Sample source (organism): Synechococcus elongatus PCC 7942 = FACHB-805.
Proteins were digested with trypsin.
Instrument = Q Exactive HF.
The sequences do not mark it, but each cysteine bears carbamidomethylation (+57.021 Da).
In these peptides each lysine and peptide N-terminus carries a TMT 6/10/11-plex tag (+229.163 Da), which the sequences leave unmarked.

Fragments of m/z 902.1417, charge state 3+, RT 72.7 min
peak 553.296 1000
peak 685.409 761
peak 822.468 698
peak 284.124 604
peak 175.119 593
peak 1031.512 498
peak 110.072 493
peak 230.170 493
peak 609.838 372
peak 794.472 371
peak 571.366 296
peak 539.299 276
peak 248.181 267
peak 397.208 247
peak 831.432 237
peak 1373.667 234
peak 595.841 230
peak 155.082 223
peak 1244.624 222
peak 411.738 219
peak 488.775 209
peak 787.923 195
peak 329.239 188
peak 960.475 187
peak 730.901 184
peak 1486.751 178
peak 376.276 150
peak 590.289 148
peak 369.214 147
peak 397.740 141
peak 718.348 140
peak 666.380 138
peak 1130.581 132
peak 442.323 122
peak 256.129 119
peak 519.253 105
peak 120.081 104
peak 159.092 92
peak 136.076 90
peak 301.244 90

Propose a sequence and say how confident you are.
VLENHPGEILENVAELQASAADR 99%

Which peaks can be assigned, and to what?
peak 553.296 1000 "b8²⁺"
peak 685.409 761 "b4"
peak 822.468 698 "b5"
peak 284.124 604 "PGE internal"
peak 175.119 593 "y1"
peak 1031.512 498 "y10"
peak 110.072 493 "immonium H"
peak 230.170 493 "whole tag"
peak 609.838 372 "b9²⁺"
peak 794.472 371 "a5"
peak 571.366 296 "b3"
peak 539.299 276 "n/a"
peak 248.181 267 "n/a"
peak 397.208 247 "PGEI internal"
peak 831.432 237 "y8"
peak 1373.667 234 "y13"
peak 595.841 230 "n/a"
peak 155.082 223 "PG internal"
peak 1244.624 222 "y12"
peak 411.738 219 "b5²⁺"
peak 488.775 209 "b7²⁺"
peak 787.923 195 "b12²⁺"
peak 329.239 188 "b1"
peak 960.475 187 "y9"
peak 730.901 184 "b11²⁺"
peak 1486.751 178 "y14"
peak 376.276 150 "n/a"
peak 590.289 148 "y6"
peak 369.214 147 "n/a"
peak 397.740 141 "n/a"
peak 718.348 140 "y7"
peak 666.380 138 "b10²⁺"
peak 1130.581 132 "y11"
peak 442.323 122 "b2"
peak 256.129 119 "n/a"
peak 519.253 105 "y5"
peak 120.081 104 "n/a"
peak 159.092 92 "n/a"
peak 136.076 90 "n/a"
peak 301.244 90 "a1"

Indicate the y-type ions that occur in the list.
y1, y5, y6, y7, y8, y9, y10, y11, y12, y13 and y14.

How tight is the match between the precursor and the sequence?
The calculated m/z equals 902.1416; accordingly, the error equals +0.1 ppm.

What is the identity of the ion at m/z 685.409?
Ion: b4. m/z: 685.409. Corresponds to the first 4 residues (VLEN), charge 1+.